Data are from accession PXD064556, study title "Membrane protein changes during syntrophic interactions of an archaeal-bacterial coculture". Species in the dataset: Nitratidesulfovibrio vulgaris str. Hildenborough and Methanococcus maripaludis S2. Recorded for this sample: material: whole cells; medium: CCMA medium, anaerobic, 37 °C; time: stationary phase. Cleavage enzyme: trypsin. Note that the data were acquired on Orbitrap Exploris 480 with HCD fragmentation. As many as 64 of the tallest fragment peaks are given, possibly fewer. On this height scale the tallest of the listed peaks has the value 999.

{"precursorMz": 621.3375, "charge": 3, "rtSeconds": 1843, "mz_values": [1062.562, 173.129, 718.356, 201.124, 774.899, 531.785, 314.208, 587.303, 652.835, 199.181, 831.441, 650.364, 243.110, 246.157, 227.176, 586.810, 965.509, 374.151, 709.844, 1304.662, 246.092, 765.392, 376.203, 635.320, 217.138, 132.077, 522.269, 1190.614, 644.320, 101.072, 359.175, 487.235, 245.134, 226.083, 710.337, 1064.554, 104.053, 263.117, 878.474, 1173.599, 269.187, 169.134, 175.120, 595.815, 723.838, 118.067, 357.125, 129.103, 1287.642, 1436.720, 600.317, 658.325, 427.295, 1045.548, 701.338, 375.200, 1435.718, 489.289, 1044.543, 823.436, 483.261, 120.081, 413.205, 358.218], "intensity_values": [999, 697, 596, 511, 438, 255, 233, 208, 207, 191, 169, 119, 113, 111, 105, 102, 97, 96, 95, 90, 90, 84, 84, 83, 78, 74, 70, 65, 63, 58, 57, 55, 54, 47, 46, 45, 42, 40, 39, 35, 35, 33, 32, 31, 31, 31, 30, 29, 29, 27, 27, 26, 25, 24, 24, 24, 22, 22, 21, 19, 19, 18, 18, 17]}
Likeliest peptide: SLIIMNQPSLDKFEAR
Conf.: firm
Other possibilities: none found
Modifications: none
Formula: C82H136N22O25S
Monoisotopic mass: 1860.9768 Da
Backbone bonds with an ion: 14 of 15
Protein: Pyruvate ferredoxin/flavodoxin oxidoreductase family protein (DVU_3347, Q725S7)
Protein positions: 71-86
Species: Nitratidesulfovibrio vulgaris
Residues whose order the peaks leave open: S1-L2
Fragment matches:
y9 1062.562
a2 173.129
y12^2 718.356
b2 201.124
y13^2 774.899
y9^2 531.785
b3 314.208
y10-NH3^2 587.303
y11^2 652.835
LI-CO internal 199.181
y14^2 831.441
y5 650.364
NQ internal 243.110
y2 246.157
LI internal 227.176
y10-H2O^2 586.810
y8 965.509
MNQ internal 374.151
y12-NH3^2 709.844
y11 1304.662
MN internal 246.092
y6 765.392
IM-CO internal 217.138
y4 522.269
y10 1190.614
y11-NH3^2 644.320
immonium Q 101.072
IMN internal 359.175
IMNQ internal 487.235
IM internal 245.134
immonium M 104.053
y7 878.474
y10-NH3 1173.599
y1 175.120
y10^2 595.815
y11-NH3 1287.642
y12 isotope 1436.720
b4 427.295
y9-H2O isotope 1045.548
y3 375.200
y12 1435.718
y9-H2O 1044.543
y8^2 483.261
immonium F 120.081
PSLD internal 413.205
IIM internal 358.218